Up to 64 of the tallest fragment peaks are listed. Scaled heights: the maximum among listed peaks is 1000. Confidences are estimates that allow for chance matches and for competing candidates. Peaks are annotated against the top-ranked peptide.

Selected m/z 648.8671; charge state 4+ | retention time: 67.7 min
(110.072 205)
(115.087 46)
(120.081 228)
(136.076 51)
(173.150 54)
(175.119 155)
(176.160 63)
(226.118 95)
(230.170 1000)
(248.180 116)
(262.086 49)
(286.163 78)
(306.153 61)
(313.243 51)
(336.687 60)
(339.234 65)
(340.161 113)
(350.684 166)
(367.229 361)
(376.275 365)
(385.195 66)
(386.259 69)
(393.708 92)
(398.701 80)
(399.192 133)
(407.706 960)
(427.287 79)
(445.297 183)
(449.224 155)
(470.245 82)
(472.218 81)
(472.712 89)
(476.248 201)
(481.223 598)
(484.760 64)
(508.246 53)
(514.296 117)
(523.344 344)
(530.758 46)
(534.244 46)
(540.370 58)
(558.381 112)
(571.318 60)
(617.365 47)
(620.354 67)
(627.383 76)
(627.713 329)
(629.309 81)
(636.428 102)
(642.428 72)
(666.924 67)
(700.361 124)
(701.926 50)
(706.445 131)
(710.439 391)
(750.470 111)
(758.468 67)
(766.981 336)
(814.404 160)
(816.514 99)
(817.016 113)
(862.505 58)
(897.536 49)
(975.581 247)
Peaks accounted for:
| m/z | ion |
|---|---|
| 376.275 | y_1 |
| 523.344 | y_2 |
| 636.428 | y_3 |
| 750.470 | y_4 |
| 975.581 | y_6 |
| 666.924 | y_7++ |
| 710.439 | y_8++ |
| 766.981 | y_9++ |
| 816.514 | y_10++ |
| 367.229 | b_1 |
| 514.296 | b_2 |
| 571.318 | b_3 |
| 286.163 | b_3++ |
| 700.361 | b_4 |
| 350.684 | b_4++ |
| 814.404 | b_5 |
| 407.706 | b_5++ |
| 481.223 | b_6++ |
| 530.758 | b_7++ |
| 701.926 | y_8-NH3++ |
| 758.468 | y_9-NH3++ |
| 398.701 | b_5-H2O++ |
| 399.192 | b_5-NH3++ |
| 472.218 | b_6-H2O++ |
| 472.712 | b_6-NH3++ |
| 339.234 | a_1 |
| 226.118 | int. PQ |
| 262.086 | int. NM[+15.9949] |
| 340.161 | int. PQN |
| 427.287 | int. SK[+229.1629]-H2O |
| 445.297 | int. SK[+229.1629] |
| 540.370 | int. ISK[+229.1629]-H2O |
| 558.381 | int. ISK[+229.1629] |
| 110.072 | H immonium |
| 120.081 | F immonium |
| 230.170 | whole tag |
| 817.016 | y_10++ M+1 |
Possible peptides:
1. [+229.1629]-HFGENM[+15.9949]VISK[+229.1629]PQNLFK[+229.1629] - 99%
Modified residues: a TMT 6/10/11-plex tag on the N-terminus, oxidation on M6, a TMT 6/10/11-plex tag on K10 and a TMT 6/10/11-plex tag on K16
Chemical formula: C110[13C]12H193N26[15N]3O30S
Theoretical neutral mass: 2591.4502 Da
Error: -4.2 ppm
Matched intensity: 76%
Cleavages seen: 14 of 15
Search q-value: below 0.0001
Protein: Myb-binding protein 1A (Mybbp1a, Q7TPV4)
Protein positions: 330-345
Species: Mus musculus
Residues whose order the peaks leave open: P11-Q12

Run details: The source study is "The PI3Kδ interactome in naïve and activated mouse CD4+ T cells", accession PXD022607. Source species: Mus musculus. Experimental condition: material: CD4+ T cell blasts; extract: streptavidin affinity purification; mixed: p110δ-AviTag vs control pull-down, unstimulated vs TCR-stimulated. The digest was prepared with trypsin. Note that the data were acquired on Q Exactive Plus with HCD fragmentation.